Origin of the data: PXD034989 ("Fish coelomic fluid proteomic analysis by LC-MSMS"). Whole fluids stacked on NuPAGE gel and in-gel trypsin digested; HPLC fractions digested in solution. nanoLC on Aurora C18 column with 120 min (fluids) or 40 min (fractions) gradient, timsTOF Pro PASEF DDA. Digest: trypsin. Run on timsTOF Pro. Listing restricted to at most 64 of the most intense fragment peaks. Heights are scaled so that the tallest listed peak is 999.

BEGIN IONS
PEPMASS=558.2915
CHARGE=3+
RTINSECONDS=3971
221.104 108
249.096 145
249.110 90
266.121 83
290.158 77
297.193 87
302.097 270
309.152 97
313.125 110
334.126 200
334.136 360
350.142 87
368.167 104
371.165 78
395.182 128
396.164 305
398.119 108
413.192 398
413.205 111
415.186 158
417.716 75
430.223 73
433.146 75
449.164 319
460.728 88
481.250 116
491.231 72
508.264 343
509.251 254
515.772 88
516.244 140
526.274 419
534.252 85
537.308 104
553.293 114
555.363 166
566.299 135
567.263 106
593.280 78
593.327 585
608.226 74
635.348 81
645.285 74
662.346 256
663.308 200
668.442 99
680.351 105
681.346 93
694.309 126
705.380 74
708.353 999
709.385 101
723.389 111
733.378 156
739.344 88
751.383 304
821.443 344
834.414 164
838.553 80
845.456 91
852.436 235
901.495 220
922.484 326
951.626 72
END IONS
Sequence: QHFLPGATLDGEFIK
Match probability: 0.99
Also possible: -
Molecular formula: C78H117N19O22
Theoretical neutral mass: 1671.8621 Da
Precursor mass error: -5.6 ppm
Explained intensity: 61%
Bond coverage: 8 of 14
Precursor neutral mass: 1671.853 Da
Order taken from the database: Q1-H2, P5-G6, G11-K15
Ion assignments: 249.096 b2-NH3 | 266.121 b2 | 302.097 int DGE | 334.136 int GEF | 395.182 b3-H2O | 396.164 b3-NH3 | 413.192 b3 | 417.716 b8-H2O++ | 449.164 int DGEF | 508.264 b4-H2O | 509.251 b4-NH3 | 526.274 b4 | 593.327 y5 | 662.346 b6-H2O | 680.351 b6 | 708.353 y6 | 723.389 a7 | 733.378 b7-H2O | 751.383 b7 | 821.443 y7 | 834.414 b8-H2O | 852.436 b8 | 922.484 y8